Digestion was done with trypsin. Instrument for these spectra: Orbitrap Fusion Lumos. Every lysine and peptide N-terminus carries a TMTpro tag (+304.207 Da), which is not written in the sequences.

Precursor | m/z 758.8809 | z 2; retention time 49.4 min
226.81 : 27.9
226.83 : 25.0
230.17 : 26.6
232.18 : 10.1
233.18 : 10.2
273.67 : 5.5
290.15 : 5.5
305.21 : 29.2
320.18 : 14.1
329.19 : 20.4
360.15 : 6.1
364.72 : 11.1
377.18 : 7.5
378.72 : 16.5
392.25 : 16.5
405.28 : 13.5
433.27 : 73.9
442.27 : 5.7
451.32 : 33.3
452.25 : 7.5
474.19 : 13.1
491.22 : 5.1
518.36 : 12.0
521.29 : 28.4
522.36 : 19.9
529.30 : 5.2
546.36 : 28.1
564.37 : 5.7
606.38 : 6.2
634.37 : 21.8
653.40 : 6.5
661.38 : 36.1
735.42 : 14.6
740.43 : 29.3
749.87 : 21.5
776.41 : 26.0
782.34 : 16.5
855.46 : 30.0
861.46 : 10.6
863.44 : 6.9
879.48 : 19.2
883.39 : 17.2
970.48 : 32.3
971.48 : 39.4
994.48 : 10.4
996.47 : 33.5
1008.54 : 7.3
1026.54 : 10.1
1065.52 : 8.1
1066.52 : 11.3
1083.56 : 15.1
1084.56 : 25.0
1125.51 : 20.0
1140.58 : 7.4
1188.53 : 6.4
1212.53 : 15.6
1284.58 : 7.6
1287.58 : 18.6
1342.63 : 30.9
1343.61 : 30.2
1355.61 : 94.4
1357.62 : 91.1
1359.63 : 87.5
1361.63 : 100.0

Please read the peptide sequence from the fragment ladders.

The 2+ precursor ion, m/z 758.8809, has neutral mass 1515.747 Da.

y ions: C-terminus first, starting mass water plus a proton (19.018):
y2 290.15: +271.13 = possibly D + R
y3 377.18: +87.03 = S
y4 491.22: +114.04 = N
y ion 782.34: +291.12 = possibly Q + Y
y ion 883.39: +101.05 = T
y ion 996.47: +113.08 = L/I
y ion 1125.51: +129.04 = E
From: last y ion; to: whole peptide (MH+); difference: 391.24 = S with the terminal +304.21

b-ion series, N-terminus onward, starting at 1.007 (a proton):
b1 392.25: +391.24 = S with the terminal +304.21
b2 521.29: +129.04 = E
b3 634.37: +113.08 = L/I
b4 735.42: +101.05 = T
b6 879.48: +144.06 = possibly G + S
b7 1026.54: +147.06 = F
b8 1140.58: +114.04 = N
b10 1342.63: +202.05 = possibly D + S
Between the last b ion and the whole peptide (MH+ - H2O): 156.11 = R

Between the cleavages of b 1342.63 and y 290.15, by the precursor mass: 115.02 = D

These steps get as far as SELT<144.06>FNSDR, leaving the gaps open. Each L may be isoleucine.

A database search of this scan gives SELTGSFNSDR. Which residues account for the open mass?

144.06 = GS (calculated 144.053)
The peptide's calculated mass is 1515.749 Da.

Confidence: secure
Matched peaks:
y2 290.15
cleaved tag 305.21
y3-NH3 360.15
y3 377.18
b1 392.25
y4-NH3 474.19
y4 491.22
b2 521.29
a3 606.38
b3 634.37
b4 735.42
precursor-H2O²⁺ 749.87
y7 782.34
b6-H2O 861.46
b6 879.48
y8 883.39
y9 996.47
b7-H2O 1008.54
b7 1026.54
y10 1125.51
b8 1140.58
b10 1342.63